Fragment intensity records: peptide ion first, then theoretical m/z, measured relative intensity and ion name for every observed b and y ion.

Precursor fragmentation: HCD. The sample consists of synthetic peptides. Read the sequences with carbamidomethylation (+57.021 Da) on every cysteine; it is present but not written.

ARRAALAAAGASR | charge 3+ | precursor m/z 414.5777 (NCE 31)
(175.12, 63) "y1"|(192.63, 11) "b3^2"|
(228.15, 31) "b2"|(231.13, 8) "y5^2"|
(262.15, 7) "y2"|(263.66, 12) "b5^2"|
(266.65, 4) "y6^2"|(320.21, 12) "b6^2"|
(333.19, 7) "y3"|(355.72, 24) "b7^2"|
(390.21, 100) "y4"|(391.24, 16) "b8^2"|
(394.22, 2) "y9^2"|(426.76, 15) "b9^2"|
(455.27, 56) "b10^2"|(461.25, 96) "y5"|
(490.79, 51) "b11^2"|(507.79, 12) "y11^2"|
(526.32, 3) "b5"|(532.28, 78) "y6"|
(534.31, 33) "b12^2"|(603.32, 38) "y7"|
(716.40, 7) "y8"|(787.44, 6) "y9"|
(858.48, 3) "y10"

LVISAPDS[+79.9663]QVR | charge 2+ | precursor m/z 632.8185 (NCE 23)
(175.12, 4) "y1"|(213.16, 57) "b2"|
(326.24, 20) "b3"|(391.17, 12) "y6^2"|
(413.28, 9) "b4"|(426.68, 10) "y7^2"|
(470.20, 8) "y8^2"|(484.31, 16) "b5"|
(526.74, 91) "y9^2"|(576.28, 4) "y10^2"|
(781.32, 100) "y6"|(852.36, 33) "y7"|
(939.39, 86) "y8"|(1052.48, 55) "y9"

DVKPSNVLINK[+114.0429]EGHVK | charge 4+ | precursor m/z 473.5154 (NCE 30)
(147.11, 25) "y1"|(215.10, 13) "b2"|
(246.18, 16) "y2"|(321.17, 5) "b6^2"|
(343.20, 3) "b3"|(346.86, 2) "y8^3"|
(370.70, 3) "b7^2"|(383.24, 5) "y3"|
(384.56, 2) "y9^3"|(406.22, 13) "y6^2"|
(440.26, 26) "y4"|(463.25, 63) "y7^2"|
(519.79, 100) "y8^2"|(527.28, 14) "b5"|
(559.65, 12) "y14^3"|(569.30, 33) "y5"|
(576.33, 70) "y9^2"|(625.86, 8) "y10^2"|
(641.33, 87) "b6"|(740.39, 36) "b7"|
(774.93, 5) "y13^2"|(811.44, 27) "y6"|
(853.48, 3) "b8"|(925.48, 52) "y7"|
(1038.57, 8) "y8"

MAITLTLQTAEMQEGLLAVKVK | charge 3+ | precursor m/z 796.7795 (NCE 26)
(147.11, 6) "y1"|(203.08, 37) "b2"|
(316.17, 18) "b3"|(374.28, 8) "y3"|
(417.22, 16) "b4"|(530.30, 4) "b5"|
(608.36, 5) "y11^2"|(708.40, 7) "y13^2"|
(758.92, 15) "y14^2"|(822.95, 28) "y15^2"|
(827.57, 6) "y8"|(879.50, 31) "y16^2"|
(930.02, 71) "y17^2"|(956.61, 5) "y9"|
(986.56, 58) "y18^2"|(1037.08, 100) "y19^2"|
(1093.63, 37) "y20^2"|(1129.15, 23) "y21^2"|
(1215.71, 7) "y11"|(1344.76, 11) "y12"|
(1415.79, 4) "y13"|(1516.84, 8) "y14"

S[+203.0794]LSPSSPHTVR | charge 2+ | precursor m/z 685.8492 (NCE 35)
(175.12, 16) "y1"|(375.24, 7) "y3"|
(440.74, 70) "y8^2"|(484.25, 39) "y9^2"|
(609.35, 47) "y5"|(696.38, 21) "y6"|
(783.41, 33) "y7"|(880.46, 100) "y8"|
(967.50, 60) "y9"

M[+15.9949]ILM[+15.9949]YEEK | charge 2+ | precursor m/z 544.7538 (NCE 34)
(147.11, 40) "y1"|(261.13, 69) "b2"|
(276.16, 59) "y2"|(374.21, 31) "b3"|
(405.20, 24) "y3"|(414.69, 7) "y6^2"|
(471.24, 8) "y7^2"|(521.25, 6) "b4"|
(568.26, 72) "y4"|(715.30, 60) "y5"|
(828.38, 100) "y6"|(941.46, 13) "y7"

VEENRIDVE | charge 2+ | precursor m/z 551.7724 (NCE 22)
(148.06, 76) "y1"|(229.12, 65) "b2"|
(247.13, 34) "y2"|(358.16, 7) "b3"|
(362.16, 6) "y3"|(428.71, 42) "b7^2"|
(437.72, 8) "y7^2"|(478.25, 66) "b8^2"|
(628.30, 15) "b5"|(741.39, 20) "b6"|
(745.38, 19) "y6"|(856.42, 100) "b7"|
(874.43, 96) "y7"|(955.48, 85) "b8"|
(1003.47, 26) "y8"

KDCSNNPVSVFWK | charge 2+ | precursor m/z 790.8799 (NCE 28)
(147.11, 59) "y1"|(244.13, 21) "b2"|
(333.19, 100) "y2"|(404.16, 6) "b3"|
(408.67, 5) "b7^2"|(458.20, 6) "b8^2"|
(480.26, 95) "y3"|(579.33, 26) "y4"|
(605.23, 6) "b5"|(666.36, 44) "y5"|
(717.83, 15) "b12^2"|(719.28, 36) "b6"|
(765.43, 8) "y6"|(862.48, 78) "y7"|
(915.40, 34) "b8"|(976.53, 20) "y8"|
(1002.43, 18) "b9"|(1090.57, 15) "y9"|
(1101.50, 65) "b10"|(1177.60, 14) "y10"|
(1248.57, 82) "b11"|(1337.63, 21) "y11"|
(1434.65, 15) "b12"|(1452.66, 33) "y12"